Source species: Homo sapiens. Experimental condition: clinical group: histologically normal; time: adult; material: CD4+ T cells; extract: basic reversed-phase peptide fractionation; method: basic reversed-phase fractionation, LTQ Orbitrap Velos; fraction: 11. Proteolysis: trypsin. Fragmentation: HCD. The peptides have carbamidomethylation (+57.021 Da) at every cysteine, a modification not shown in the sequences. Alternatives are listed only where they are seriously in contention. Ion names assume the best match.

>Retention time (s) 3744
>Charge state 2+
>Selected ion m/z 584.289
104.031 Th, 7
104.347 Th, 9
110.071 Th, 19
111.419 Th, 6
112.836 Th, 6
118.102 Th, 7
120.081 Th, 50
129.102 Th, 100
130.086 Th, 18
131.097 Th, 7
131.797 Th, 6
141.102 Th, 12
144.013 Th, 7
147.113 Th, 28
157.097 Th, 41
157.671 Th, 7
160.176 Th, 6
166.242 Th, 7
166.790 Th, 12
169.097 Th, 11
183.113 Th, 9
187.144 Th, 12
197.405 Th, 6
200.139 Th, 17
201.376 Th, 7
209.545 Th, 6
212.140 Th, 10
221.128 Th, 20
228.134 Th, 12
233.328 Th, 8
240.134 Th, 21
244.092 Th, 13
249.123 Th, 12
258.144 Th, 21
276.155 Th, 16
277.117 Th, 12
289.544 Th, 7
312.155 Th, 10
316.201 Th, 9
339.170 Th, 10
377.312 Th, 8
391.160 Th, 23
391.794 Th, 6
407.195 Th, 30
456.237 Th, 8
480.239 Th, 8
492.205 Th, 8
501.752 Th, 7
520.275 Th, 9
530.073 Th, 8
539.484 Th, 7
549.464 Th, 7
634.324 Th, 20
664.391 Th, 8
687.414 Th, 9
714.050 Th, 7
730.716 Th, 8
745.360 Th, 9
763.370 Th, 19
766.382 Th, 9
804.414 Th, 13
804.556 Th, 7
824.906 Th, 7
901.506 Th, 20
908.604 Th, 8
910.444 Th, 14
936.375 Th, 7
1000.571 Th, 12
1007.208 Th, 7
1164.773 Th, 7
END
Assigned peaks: 129.102 (a1) | 120.081 (imm(F)) | 157.097 (b1) | 407.195 (y3) | 147.113 (y1) | 391.160 (internal FEN) | 240.134 (b2-H2O) | 258.144 (b2) | 634.324 (y5) | 221.128 (internal TF-CO) | 763.370 (y6) | 130.086 (y1-NH3) | 200.139 (internal NI-CO) | 276.155 (y2) | 244.092 (internal EN) | 228.134 (internal NI) | 277.117 (internal FE) | 249.123 (internal TF) | 520.275 (y4) | 745.360 (y6-H2O) | 492.205 (internal TFEN)
Match: (+43.01)-LTFENIMEK (confidence 99%)
Modifications: carbamylation on the N-terminus
Calculated mass: 1166.5642 Da
Explained intensity: 54%
Species: Homo sapiens
Precursor neutral mass: 1166.563 Da
Order taken from the database: none